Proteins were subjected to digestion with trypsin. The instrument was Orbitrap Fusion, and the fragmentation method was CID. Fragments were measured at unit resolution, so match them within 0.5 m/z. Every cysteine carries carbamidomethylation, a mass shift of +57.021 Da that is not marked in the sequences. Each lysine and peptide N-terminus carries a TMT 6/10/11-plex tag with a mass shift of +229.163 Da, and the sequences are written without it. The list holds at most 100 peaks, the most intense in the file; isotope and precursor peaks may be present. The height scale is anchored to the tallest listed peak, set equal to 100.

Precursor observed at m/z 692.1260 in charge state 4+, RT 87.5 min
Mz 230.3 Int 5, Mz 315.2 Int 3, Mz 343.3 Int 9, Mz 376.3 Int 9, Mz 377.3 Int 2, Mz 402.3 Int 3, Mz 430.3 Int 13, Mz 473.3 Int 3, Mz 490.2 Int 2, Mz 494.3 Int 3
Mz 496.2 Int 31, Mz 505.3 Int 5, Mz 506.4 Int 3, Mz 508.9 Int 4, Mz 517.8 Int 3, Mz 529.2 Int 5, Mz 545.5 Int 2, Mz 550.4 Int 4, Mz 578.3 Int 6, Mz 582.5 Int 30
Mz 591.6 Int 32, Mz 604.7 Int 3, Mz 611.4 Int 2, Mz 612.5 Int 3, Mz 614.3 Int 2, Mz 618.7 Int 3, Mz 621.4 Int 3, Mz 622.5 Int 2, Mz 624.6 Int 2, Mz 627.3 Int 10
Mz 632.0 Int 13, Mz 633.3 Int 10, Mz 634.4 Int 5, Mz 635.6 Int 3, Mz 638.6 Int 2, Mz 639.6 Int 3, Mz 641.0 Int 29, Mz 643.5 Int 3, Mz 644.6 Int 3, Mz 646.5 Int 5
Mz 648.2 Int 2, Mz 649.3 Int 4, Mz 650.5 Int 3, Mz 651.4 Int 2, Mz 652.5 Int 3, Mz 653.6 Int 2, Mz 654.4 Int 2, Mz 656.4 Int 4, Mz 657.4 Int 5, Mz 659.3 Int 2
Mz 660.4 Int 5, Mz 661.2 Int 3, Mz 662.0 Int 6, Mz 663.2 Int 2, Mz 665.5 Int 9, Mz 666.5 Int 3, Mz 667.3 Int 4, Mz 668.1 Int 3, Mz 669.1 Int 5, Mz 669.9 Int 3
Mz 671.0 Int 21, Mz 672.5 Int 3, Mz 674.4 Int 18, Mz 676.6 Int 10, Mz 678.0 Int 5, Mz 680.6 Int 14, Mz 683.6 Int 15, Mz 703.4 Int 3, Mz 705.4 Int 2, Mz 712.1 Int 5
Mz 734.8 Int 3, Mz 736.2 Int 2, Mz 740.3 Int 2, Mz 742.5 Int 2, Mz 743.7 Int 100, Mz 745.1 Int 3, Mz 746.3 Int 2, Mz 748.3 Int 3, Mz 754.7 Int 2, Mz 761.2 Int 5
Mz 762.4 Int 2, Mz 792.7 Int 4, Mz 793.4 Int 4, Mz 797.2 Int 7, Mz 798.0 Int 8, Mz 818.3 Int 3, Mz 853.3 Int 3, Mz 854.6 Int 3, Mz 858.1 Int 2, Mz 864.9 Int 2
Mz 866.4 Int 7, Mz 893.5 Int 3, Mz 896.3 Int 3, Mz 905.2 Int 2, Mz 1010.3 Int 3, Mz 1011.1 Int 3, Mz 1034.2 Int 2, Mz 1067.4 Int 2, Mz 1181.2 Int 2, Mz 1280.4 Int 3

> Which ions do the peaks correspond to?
{"376.3": "y1 +K", "633.3": "y3 +QE", "743.7": "y9++", "496.2": "y9+++", "761.2": "b5", "818.3": "b6 +G", "905.2": "b7 +S", "1034.2": "b8 +E", "591.6": "b9++ +M(ox)", "1280.4": "b10 +V", "641.0": "b10++", "632.0": "b10-H2O++ or b4", "680.6": "b11-H2O++ or b11-NH3++", "377.3": "y1 M+1", "634.4": "y3 M+1"}

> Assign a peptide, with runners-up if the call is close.
DTSVEGSEM(ox)VPGKVELQEK
Confidence in the match: almost certain, 99%

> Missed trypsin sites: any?
It contains 1, located after K13.

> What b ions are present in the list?
b5, b6, b7, b8, b9 and b10.

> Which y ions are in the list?
y1, y3 and y9.